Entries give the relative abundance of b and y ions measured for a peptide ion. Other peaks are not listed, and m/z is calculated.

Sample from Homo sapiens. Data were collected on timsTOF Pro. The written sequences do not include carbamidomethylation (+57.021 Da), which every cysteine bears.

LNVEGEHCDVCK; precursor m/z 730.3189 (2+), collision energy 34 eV
[228.134,80] b2
[307.143,100] y2
[327.203,91] b3
[406.212,96] y3
[456.245,35] b4
[513.267,31] b5
[521.239,67] y4
[681.269,60] y5
[779.368,79] b7
[818.328,85] y6
[947.371,41] y7
[1004.392,39] y8
[1054.426,25] b9
[1133.435,35] y9
[1153.494,64] b10
[1232.503,25] y10
[1313.525,12] b11

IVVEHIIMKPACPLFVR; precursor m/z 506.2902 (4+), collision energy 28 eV
[346.211,8] b6^2
[421.256,64] y3
[480.260,59] y8^2
[534.340,11] y4
[544.308,48] y9^2
[578.330,60] b5
[609.828,16] y10^2
[616.365,21] b11^2
[631.393,100] y5
[691.414,19] b6
[722.912,23] y12^2
[791.423,19] y6
[791.441,39] y13^2
[862.460,62] y7
[959.513,32] y8
[1087.608,9] y9
[1218.649,9] y10
[1331.733,11] y11

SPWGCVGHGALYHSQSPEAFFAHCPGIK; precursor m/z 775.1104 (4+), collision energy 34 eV
[371.171,27] b3
[414.271,87] y4
[428.193,64] b4
[465.237,100] y8^2
[505.219,42] b10^2
[538.771,94] y9^2
[561.761,57] b11^2
[574.289,45] y10^2
[574.302,42] y5
[588.224,9] b5
[638.811,46] y11^2
[687.292,31] b6
[687.337,39] y12^2
[711.361,84] y6
[711.822,64] b13^2
[730.853,64] y13^2
[744.313,49] b7
[755.338,32] b14^2
[782.398,58] y7
[794.882,55] y14^2
[819.368,20] b15^2
[838.398,24] y15^2
[862.884,64] b16^2
[881.372,38] b8
[929.466,26] y8
[975.931,35] b18^2
[988.460,33] y17^2
[1009.431,11] b10
[1011.450,11] b19^2
[1076.535,28] y9
[1084.984,80] b20^2
[1255.605,48] y23^2
[1276.614,24] y11
[1285.578,43] b12
[1373.667,33] y12
[1460.699,11] y13

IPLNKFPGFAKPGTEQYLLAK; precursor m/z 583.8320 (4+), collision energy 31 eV
[211.144,49] b2
[444.318,35] y4
[543.311,69] b10^2
[560.306,80] y10^2
[607.358,65] b11^2
[607.381,27] y5
[624.353,100] y11^2
[684.395,61] b13^2
[733.406,62] y13^2
[734.919,35] b14^2
[735.440,54] y6
[810.443,62] y15^2
[883.977,49] y16^2
[965.530,69] y8
[1022.552,48] y9
[1119.604,79] y10

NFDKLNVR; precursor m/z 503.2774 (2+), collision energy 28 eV
[377.146,19] b3
[388.230,93] y3
[501.314,74] y4
[618.325,35] b5
[629.409,35] y5
[744.436,100] y6
[891.505,8] y7